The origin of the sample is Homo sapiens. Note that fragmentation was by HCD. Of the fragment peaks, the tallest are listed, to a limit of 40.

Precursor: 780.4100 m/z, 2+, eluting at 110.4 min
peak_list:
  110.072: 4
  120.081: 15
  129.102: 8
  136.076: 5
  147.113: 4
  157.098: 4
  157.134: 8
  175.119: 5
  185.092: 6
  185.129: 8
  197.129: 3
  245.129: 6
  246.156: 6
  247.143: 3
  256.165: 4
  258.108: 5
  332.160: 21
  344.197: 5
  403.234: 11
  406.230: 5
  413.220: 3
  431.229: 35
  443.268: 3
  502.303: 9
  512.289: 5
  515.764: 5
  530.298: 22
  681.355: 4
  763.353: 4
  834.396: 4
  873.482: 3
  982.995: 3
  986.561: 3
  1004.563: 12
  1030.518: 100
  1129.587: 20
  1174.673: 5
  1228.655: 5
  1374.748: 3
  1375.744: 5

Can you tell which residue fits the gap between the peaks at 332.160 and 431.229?
It works out to 99.069, which fits valine (V) (residue mass 99.068).

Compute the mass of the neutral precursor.
The expression (m/z − 1.00728) × 2 evaluates to 1558.805 Da.

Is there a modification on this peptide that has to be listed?
No.

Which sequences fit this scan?
* SPFVVPVASLSDDAR, probability 0.99

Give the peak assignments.
ion	m/z
immonium F	120.081
a2	157.098
y1	175.119
b2	185.092
int. VP	197.129
int. PF	245.129
y2	246.156
int. FV	247.143
b3	332.160
int. PFV	344.197
a4	403.234
b4-H2O	413.220
b4	431.229
int. PFVV	443.268
a5	502.303
b5-H2O	512.289
y10++	515.764
b5	530.298
y7	763.353
y8	834.396
y10	1030.518
y11	1129.587
y12	1228.655

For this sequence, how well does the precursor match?
Using the theoretical m/z of 780.4068, one obtains an error of +4.1 ppm.

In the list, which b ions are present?
b2, b3, b4 and b5.

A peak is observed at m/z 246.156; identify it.
It is y2 at m/z 246.156: the last 2 residues (AR), charge 1+.

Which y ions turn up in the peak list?
y1, y2, y7, y8, y10, y11 and y12.